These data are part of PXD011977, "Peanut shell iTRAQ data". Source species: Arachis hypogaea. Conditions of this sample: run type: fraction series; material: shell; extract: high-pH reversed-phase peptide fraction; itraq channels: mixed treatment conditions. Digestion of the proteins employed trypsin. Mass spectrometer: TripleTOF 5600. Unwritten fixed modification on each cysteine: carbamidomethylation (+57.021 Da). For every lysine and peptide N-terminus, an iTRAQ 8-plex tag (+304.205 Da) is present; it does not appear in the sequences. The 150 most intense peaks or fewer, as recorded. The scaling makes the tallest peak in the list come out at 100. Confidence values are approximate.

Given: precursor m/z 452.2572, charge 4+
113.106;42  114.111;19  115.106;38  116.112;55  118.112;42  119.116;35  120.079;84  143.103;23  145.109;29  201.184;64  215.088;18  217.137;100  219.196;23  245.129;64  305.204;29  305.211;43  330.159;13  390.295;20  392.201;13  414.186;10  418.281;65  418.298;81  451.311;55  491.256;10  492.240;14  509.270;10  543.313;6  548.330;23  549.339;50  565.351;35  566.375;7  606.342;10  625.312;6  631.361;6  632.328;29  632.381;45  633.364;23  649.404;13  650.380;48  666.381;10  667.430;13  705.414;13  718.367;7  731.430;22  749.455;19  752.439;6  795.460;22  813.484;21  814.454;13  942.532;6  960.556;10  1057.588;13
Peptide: IMTVPFFTNK [99%]
Mods: only the fixed ones; Formula: C71[13C]14H136N18[15N]2O20S; Calculated monoisotopic mass: 1805.0371 Da; Explained intensity: 48%; Cleavages seen: 7 of 9; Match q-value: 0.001; Precursor neutral mass: 1805.000 Da
Ion assignments:
* 565.35 = y2
* 813.48 = y4
* 960.56 = y5
* 1057.59 = y6
* 418.30 = b1
* 549.34 = b2
* 650.38 = b3
* 749.46 = b4
* 548.33 = y2-NH3
* 795.46 = y4-H2O
* 942.53 = y5-H2O
* 632.38 = b3-H2O
* 731.43 = b4-H2O
* 390.30 = a1
* 392.20 = internal-PFF
* 305.21 = whole tag
* 113.11 = tag reporter
* 114.11 = tag reporter
* 115.11 = tag reporter
* 116.11 = tag reporter
* 118.11 = tag reporter
* 119.12 = tag reporter